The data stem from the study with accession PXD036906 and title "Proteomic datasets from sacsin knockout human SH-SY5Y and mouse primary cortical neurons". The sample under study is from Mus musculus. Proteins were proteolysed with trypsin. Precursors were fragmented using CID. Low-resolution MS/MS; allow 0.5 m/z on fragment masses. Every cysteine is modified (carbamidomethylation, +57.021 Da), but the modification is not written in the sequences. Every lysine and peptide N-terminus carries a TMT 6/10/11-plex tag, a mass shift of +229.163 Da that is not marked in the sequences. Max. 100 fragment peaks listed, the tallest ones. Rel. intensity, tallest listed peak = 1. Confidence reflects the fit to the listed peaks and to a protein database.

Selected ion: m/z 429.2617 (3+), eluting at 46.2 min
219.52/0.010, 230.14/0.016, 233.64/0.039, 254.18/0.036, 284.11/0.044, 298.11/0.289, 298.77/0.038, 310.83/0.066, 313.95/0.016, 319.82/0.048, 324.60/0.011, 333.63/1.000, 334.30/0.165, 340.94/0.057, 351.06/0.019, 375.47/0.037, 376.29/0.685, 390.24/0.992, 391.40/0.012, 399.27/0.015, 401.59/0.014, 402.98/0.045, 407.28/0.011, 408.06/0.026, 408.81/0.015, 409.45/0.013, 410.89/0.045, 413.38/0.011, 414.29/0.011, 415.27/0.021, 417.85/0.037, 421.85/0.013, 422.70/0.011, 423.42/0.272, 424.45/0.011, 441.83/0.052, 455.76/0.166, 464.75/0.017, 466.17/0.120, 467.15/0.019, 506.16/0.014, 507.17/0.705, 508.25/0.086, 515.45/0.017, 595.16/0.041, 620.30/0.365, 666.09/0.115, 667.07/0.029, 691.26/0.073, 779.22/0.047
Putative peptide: VHEALMK
Reliability: firm, 99%
PTMs: only the fixed ones
Molecular formula: C52[13C]8H102N12[15N]2O14S
Mass error: +0.2 ppm
From protein: Sodium-driven chloride bicarbonate exchanger (Slc4a10, Q5DTL9)
Observed mass: 1284.763 Da
Stretches of unproven order: V1-H2
Identified fragments:
333.63 b4++
390.24 b5++
507.17 y2
376.29 y1
620.30 y3
298.11 b3++
423.42 precursor-H2O+++
455.76 b6++
466.17 b2
666.09 b4
508.25 y2 isotope
691.26 y4
779.22 b5
410.89 y5++
595.16 b3
233.64 b2++
254.18 y2++
667.07 b4 isotope
467.15 b2 isotope